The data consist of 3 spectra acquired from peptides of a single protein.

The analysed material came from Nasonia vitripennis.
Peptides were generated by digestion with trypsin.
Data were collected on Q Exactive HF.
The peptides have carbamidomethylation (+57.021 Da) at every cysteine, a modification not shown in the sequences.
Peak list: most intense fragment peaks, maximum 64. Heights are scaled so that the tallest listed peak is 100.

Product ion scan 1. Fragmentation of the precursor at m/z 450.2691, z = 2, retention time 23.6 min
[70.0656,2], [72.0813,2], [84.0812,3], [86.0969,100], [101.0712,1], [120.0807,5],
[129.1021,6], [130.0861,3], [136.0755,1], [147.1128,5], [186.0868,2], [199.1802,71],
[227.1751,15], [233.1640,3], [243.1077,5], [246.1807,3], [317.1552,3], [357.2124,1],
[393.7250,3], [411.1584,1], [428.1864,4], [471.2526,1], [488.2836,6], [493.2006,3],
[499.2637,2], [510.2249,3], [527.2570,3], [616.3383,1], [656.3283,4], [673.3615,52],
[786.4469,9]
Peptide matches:
1. LLGQNQVK (99%)
Fragment annotation: immonium V 72.0813, immonium K-17 84.0812, immonium L/I 86.0969, immonium Q 101.0712, y1-18 129.1021, y1-17 130.0861, y1 147.1128, int(GQ) 186.0868, a2 199.1802, b2 227.1751, int(QN) 243.1077, y2 246.1807, y3-17 357.2124, y7^2 393.7250, int(GQNQ) 428.1864, y4-17 471.2526, y4 488.2836, y5 616.3383, y6-17 656.3283, y6 673.3615, y7 786.4469

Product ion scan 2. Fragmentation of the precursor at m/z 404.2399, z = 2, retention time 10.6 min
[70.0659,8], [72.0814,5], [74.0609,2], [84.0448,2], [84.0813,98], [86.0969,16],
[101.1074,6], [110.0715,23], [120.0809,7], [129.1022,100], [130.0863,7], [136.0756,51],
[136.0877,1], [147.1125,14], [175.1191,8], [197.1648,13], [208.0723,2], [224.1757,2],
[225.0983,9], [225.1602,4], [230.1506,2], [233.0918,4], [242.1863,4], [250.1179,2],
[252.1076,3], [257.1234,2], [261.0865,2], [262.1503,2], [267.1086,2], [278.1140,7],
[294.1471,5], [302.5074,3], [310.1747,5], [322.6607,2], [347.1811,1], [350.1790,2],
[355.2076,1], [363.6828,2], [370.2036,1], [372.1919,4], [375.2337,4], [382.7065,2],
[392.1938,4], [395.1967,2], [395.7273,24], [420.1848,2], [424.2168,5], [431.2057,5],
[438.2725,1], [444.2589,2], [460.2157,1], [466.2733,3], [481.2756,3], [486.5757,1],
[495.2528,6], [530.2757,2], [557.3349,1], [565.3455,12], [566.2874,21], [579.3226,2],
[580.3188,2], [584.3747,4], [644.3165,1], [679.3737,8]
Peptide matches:
1. KLAANYK (99%)
Fragment annotation: immonium K-17 84.0813, immonium L/I 86.0969, a1 101.1074, y1-18 129.1022, y1-17 130.0863, immonium Y 136.0756, y1 147.1125, b2-18 224.1757, b2-17 225.1602, b2 242.1863, int(AAN) 257.1234, y2 310.1747, int(LAAN) 370.2036, prec-17^2 395.7273, int(AANY) 420.1848, y3 424.2168, b5-17 481.2756, y4 495.2528, y5 566.2874, y6 679.3737

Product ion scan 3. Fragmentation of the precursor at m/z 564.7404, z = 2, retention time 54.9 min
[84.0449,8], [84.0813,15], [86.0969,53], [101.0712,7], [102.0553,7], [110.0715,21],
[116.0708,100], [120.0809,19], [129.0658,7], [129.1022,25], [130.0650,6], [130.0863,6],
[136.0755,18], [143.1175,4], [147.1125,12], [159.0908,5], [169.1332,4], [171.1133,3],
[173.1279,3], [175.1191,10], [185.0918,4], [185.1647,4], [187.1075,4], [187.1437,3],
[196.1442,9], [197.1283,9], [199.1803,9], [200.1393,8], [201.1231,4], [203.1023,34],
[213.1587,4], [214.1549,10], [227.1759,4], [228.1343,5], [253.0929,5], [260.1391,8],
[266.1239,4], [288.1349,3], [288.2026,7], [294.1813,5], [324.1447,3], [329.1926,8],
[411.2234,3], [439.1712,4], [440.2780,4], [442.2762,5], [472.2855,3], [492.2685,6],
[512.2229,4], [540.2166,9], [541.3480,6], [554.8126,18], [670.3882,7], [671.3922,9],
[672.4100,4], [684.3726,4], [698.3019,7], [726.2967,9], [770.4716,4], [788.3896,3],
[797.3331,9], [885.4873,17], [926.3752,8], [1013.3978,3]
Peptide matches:
1. TWDHWAESP (99%)
Fragment annotation: immonium E-18 84.0449, immonium E 102.0553, immonium H 110.0715, y1 116.0708, immonium W 159.0908, y2-18 185.0918, y2 203.1023, a2 260.1391, b2 288.1349, int(WDH) 439.1712, a4 512.2229, b4 540.2166, a5 698.3019, b5 726.2967, b6 797.3331, b7 926.3752, b8 1013.3978

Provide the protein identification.
Peptidoglycan-recognition protein (100117452, A0A7M6UDC7).

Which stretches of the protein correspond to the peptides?
KLAANYK (161-167), LLGQNQVK (168-175), TWDHWAESP (190-198).

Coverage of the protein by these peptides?
12% of the protein: 24 of 198 residues.